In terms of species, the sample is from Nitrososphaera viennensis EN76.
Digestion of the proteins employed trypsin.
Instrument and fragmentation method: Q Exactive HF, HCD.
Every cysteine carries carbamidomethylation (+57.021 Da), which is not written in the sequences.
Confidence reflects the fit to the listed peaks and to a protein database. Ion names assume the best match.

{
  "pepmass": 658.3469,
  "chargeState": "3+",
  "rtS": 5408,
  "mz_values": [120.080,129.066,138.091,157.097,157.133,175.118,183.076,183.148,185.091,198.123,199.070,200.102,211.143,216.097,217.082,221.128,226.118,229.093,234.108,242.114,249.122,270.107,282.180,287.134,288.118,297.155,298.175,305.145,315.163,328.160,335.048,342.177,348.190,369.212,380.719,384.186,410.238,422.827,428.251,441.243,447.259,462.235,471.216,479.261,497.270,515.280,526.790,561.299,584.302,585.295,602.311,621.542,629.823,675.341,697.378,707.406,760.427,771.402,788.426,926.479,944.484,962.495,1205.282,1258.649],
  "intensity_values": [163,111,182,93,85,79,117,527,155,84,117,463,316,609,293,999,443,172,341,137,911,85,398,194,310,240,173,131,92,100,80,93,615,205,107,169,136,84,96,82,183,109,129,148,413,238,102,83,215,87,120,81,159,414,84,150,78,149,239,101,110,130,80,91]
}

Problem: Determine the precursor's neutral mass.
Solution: Neutral mass = 3 × (m/z − 1.00728) = 1972.019 Da.

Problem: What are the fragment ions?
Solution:
  221.128 a2
  249.122 b2
  348.190 b3
  216.097 y2-H2O
  183.148 internal PI-CO
  200.102 internal QA
  226.118 internal PQ
  675.341 b6
  497.270 y5-H2O
  282.180 internal PIA
  234.108 y2
  211.143 internal PI
  288.118 y3-NH3
  217.082 y2-NH3
  297.155 internal PQA
  788.426 b7
  515.280 y5
  584.302 y6-H2O
  369.212 internal ALSP
  287.134 y3-H2O
  447.259 b4
  298.175 internal LSP
  229.093 internal NN
  384.186 internal SPQA
  120.080 immonium F
  185.091 internal SP
  771.402 b7-NH3
  410.238 internal PQAL
  305.145 y3
  962.495 b9
  602.311 y6
  944.484 b9-H2O
  328.160 internal VNN
  157.097 internal SP-CO
  342.177 internal NNI
  315.163 internal NIS
  198.123 internal PQ-CO
  697.378 y7-H2O
  561.299 b5
  441.243 internal VNNI
  760.427 a7

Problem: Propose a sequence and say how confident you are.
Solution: {"TFVVNNISSPQALSPIAQS": 0.99}

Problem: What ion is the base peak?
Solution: The annotation at m/z 221.128 is a2, which stands for the first 2 residues (TF), charge 1+, minus CO.